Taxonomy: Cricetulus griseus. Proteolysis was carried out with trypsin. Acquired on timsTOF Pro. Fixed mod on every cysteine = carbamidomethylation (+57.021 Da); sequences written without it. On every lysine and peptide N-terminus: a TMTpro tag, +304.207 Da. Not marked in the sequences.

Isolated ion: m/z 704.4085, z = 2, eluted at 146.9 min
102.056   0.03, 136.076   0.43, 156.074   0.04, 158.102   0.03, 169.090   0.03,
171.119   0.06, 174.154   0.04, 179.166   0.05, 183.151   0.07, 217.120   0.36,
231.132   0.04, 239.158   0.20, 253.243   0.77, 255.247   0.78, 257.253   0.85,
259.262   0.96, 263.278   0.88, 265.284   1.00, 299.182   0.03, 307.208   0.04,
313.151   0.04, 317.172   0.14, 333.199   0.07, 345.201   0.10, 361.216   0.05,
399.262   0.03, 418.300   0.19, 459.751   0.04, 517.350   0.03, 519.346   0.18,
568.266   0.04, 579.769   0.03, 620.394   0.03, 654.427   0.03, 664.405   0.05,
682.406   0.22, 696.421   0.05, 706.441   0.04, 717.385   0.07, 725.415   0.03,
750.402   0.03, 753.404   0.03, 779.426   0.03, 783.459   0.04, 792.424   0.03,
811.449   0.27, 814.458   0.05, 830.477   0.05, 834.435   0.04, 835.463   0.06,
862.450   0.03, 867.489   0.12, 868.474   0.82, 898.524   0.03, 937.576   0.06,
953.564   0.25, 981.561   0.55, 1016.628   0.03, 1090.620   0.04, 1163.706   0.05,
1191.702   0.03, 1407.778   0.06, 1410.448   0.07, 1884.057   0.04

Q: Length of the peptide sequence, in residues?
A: The peptide has 10 residues.

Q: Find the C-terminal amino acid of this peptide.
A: Threonine, T.

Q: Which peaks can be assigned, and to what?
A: 102.056 y1-H2O | 136.076 Imm-Y | 217.120 y2 | 418.300 b1 | 519.346 b2 | 654.427 a3 | 664.405 b3-H2O | 682.406 b3 | 783.459 a4 | 811.449 b4 | 868.474 b5 | 953.564 a6 | 981.561 b6 | 1163.706 a8 | 1191.702 b8

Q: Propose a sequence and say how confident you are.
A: ITYEGLPLPT (99%)

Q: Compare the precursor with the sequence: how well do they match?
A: The m/z should be 704.4064 in theory, so the error is +3.0 ppm.

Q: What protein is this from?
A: Bis(monoacylglycero)phosphate synthase CLN5 (Cln5, A0A8C2L8A2), residues 326 to 335; number of other genes with the same peptide: 1.